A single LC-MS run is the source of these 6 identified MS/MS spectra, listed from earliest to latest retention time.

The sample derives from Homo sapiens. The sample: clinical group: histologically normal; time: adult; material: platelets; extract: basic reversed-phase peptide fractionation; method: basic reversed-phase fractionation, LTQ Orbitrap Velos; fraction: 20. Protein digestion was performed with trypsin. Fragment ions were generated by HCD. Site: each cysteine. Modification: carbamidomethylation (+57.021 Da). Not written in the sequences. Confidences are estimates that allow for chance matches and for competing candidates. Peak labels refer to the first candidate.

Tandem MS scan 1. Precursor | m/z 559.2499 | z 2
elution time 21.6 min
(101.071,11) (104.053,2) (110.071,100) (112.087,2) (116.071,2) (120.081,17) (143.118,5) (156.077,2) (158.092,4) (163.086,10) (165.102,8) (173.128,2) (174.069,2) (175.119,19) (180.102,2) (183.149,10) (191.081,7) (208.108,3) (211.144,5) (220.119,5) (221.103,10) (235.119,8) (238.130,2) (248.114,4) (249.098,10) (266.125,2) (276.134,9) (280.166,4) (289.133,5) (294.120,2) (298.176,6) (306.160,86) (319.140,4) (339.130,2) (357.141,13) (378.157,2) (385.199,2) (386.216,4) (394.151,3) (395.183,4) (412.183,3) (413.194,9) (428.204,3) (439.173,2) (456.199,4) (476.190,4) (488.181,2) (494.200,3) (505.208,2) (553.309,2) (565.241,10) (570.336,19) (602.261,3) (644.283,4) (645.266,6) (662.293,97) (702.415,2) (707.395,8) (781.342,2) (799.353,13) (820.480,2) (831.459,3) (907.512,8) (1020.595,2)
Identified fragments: 175.119 = y1, 306.160 = y2, 565.241 = y5, 662.293 = y6, 799.353 = y7, 191.081 = b1, 319.140 = b2, 456.199 = b3, 158.092 = y1-NH3, 289.133 = y2-NH3, 644.283 = y6-H2O, 645.266 = y6-NH3, 781.342 = y7-H2O, 439.173 = b3-NH3, 163.086 = a1, 428.204 = a3, 235.119 = int. HP, 238.130 = int. QH-CO, 266.125 = int. QH, 357.141 = int. PGSD, 488.181 = int. PGSDM, 101.071 = imm(Q), 104.053 = imm(M), 110.071 = imm(H), 112.087 = imm(R-NH3), 120.081 = imm(F)
Candidates, best first:
1. [+43.0058]-FQHPGSDMR: high, 99%
Modified residues: carbamylation on the N-terminus
Chemical formula: C46H68N16O15S

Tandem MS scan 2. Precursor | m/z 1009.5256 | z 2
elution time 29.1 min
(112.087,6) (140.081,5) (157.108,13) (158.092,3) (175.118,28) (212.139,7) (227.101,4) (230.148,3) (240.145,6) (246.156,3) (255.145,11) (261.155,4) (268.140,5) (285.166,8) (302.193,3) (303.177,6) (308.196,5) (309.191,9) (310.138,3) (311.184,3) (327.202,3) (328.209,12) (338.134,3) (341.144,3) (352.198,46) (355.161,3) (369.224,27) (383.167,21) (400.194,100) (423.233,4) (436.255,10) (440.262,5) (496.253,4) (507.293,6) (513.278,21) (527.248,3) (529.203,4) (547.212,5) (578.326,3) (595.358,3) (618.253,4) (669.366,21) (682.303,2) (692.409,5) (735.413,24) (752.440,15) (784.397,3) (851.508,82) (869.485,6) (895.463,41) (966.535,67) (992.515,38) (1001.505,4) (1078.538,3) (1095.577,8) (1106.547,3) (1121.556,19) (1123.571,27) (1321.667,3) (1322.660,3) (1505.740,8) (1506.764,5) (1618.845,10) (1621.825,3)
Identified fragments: 175.118 = y1, 369.224 = y3, 440.262 = y4, 669.366 = y6, 895.463 = y8, 1121.556 = y10, 1321.667 = y12, 1618.845 = y15, 285.166 = b2, 400.194 = b3, 513.278 = b4, 784.397 = b7, 1123.571 = b10, 157.108 = y1-H2O, 158.092 = y1-NH3, 255.145 = y2-NH3, 352.198 = y3-NH3, 423.233 = y4-NH3, 268.140 = b2-NH3, 383.167 = b3-NH3, 496.253 = b4-NH3, 1106.547 = b10-NH3, 1095.577 = a10, 227.101 = int. PE, 527.248 = int. PETQA, 682.303 = int. PEPETQ, 112.087 = imm(R-NH3), 1322.660 = y12 13C
Candidates, best first:
1. RQDLPSSLPEPETQAPPR: high, 99%
Modified residues: none
Chemical formula: C86H140N26O30

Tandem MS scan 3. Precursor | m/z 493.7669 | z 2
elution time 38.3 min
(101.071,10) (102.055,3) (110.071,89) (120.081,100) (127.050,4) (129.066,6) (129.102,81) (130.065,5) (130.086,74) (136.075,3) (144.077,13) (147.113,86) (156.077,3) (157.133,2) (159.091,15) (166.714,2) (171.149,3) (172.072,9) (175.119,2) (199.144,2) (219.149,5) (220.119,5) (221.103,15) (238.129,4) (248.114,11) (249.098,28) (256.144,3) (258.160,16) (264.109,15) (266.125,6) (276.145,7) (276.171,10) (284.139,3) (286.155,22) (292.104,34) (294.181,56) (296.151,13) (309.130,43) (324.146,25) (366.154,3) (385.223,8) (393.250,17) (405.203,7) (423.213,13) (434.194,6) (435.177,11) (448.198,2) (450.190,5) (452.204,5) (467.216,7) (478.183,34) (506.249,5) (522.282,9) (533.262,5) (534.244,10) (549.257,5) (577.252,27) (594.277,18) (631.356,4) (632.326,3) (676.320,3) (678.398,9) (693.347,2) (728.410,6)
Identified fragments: 147.113 = y1, 294.181 = y2, 393.250 = y3, 678.398 = y5, 172.072 = b1, 309.130 = b2, 594.277 = b4, 693.347 = b5, 129.102 = y1-H2O, 130.086 = y1-NH3, 276.171 = y2-H2O, 292.104 = b2-NH3, 478.183 = b3-NH3, 577.252 = b4-NH3, 676.320 = b5-NH3, 144.077 = a1, 467.216 = a3, 171.149 = int. VV-CO, 199.144 = int. VV, 258.160 = int. WV-CO, 286.155 = int. WV, 296.151 = int. HW-CO, 324.146 = int. HW, 385.223 = int. WVV, 423.213 = int. HWV, 522.282 = int. HWVV, 101.071 = imm(Q), 110.071 = imm(H), 120.081 = imm(F), 159.091 = imm(W)
Candidates, best first:
1. [+43.0058]-QHWVVFK: high, 98%
Modified residues: carbamylation on the N-terminus
Chemical formula: C48H67N13O10

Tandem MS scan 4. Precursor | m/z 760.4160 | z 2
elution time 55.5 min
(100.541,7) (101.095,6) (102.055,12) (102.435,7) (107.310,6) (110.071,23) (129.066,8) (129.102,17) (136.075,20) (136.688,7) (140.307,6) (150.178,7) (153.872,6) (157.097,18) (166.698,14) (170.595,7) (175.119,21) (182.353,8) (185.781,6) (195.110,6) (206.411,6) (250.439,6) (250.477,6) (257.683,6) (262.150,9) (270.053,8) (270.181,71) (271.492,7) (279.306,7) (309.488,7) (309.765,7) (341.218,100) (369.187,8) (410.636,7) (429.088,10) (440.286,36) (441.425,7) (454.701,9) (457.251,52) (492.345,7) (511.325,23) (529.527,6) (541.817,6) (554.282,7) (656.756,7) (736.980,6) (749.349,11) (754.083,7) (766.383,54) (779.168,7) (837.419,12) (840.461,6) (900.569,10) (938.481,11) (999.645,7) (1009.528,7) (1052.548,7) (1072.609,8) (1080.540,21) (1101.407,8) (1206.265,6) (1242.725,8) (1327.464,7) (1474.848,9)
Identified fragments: 175.119 = y1, 457.251 = y4, 766.383 = y7, 837.419 = y8, 1080.540 = y11, 157.097 = b1, 270.181 = b2, 341.218 = b3, 440.286 = b4, 511.325 = b5, 369.187 = y3-NH3, 749.349 = y7-NH3, 129.102 = a1
Candidates, best first:
1. [+43.0058]-LLAVAATAPPDAPNR: high, 99%
Modified residues: carbamylation on the N-terminus
Chemical formula: C66H110N20O21

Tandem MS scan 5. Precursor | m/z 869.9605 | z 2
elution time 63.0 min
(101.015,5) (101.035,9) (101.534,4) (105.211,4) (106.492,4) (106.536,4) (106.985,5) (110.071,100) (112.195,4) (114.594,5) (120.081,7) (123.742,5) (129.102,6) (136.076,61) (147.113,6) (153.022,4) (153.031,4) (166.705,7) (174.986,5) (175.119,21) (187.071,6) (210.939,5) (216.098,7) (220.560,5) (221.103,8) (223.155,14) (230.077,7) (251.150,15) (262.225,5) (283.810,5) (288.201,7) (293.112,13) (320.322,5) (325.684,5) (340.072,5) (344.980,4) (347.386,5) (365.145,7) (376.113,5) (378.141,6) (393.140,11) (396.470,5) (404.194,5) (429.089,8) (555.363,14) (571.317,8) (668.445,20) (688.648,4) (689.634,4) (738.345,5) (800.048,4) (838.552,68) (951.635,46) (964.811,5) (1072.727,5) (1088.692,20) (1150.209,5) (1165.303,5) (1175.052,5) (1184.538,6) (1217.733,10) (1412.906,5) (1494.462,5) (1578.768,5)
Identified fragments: 175.119 = y1, 288.201 = y2, 555.363 = y5, 668.445 = y6, 838.552 = y8, 951.635 = y9, 1088.692 = y10, 1217.733 = y11, 101.035 = b1, 230.077 = b2, 393.140 = b3, 365.145 = a3, 223.155 = int. HL-CO, 251.150 = int. HL, 293.112 = int. EY, 110.071 = imm(H), 136.076 = imm(Y)
Candidates, best first:
1. [+43.0058]-GEYEEHLGILGPIIR: high, 99%
Modified residues: carbamylation on the N-terminus
Chemical formula: C78H123N21O24

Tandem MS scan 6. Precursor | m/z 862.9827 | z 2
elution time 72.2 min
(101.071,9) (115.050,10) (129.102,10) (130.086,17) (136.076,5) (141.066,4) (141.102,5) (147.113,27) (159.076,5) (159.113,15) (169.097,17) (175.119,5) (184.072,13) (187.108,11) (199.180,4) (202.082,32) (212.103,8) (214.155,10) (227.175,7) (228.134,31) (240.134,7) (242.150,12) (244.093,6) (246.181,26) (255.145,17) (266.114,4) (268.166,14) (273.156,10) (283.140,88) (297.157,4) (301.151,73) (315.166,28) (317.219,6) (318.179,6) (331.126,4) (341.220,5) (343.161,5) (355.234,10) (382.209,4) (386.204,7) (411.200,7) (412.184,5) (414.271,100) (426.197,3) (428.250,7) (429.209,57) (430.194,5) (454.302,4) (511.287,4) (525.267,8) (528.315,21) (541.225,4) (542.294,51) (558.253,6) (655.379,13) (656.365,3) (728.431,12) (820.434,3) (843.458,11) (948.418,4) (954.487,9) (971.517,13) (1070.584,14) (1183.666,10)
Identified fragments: 147.113 = y1, 246.181 = y2, 317.219 = y3, 414.271 = y4, 528.315 = y5, 728.431 = y7, 843.458 = y8, 971.517 = y9, 1070.584 = y10, 1183.666 = y11, 115.050 = b1, 202.082 = b2, 301.151 = b3, 429.209 = b4, 542.294 = b5, 655.379 = b6, 129.102 = y1-H2O, 130.086 = y1-NH3, 511.287 = y5-NH3, 954.487 = y9-NH3, 184.072 = b2-H2O, 283.140 = b3-H2O, 411.200 = b4-H2O, 412.184 = b4-NH3, 525.267 = b5-NH3, 273.156 = a3, 141.102 = int. PA-CO, 159.113 = int. SV-CO, 169.097 = int. PA, 187.108 = int. SV, 199.180 = int. LL-CO, 212.103 = int. NP, 214.155 = int. QL-CO, 227.175 = int. LL, 228.134 = int. VQ, 242.150 = int. QL, 244.093 = int. QD, 268.166 = int. PAV, 297.157 = int. SVQ-H2O, 315.166 = int. SVQ, 331.126 = int. QDS, 341.220 = int. VQL, 343.161 = int. VQD, 355.234 = int. QLL, 382.209 = int. NPAV, 428.250 = int. SVQL, 430.194 = int. VQDS, 454.302 = int. VQLL, 101.071 = imm(Q)
Candidates, best first:
1. [+43.0058]-ASVQLLVQDSLNPAVK: high, 99%
Modified residues: carbamylation on the N-terminus
Chemical formula: C75H129N21O25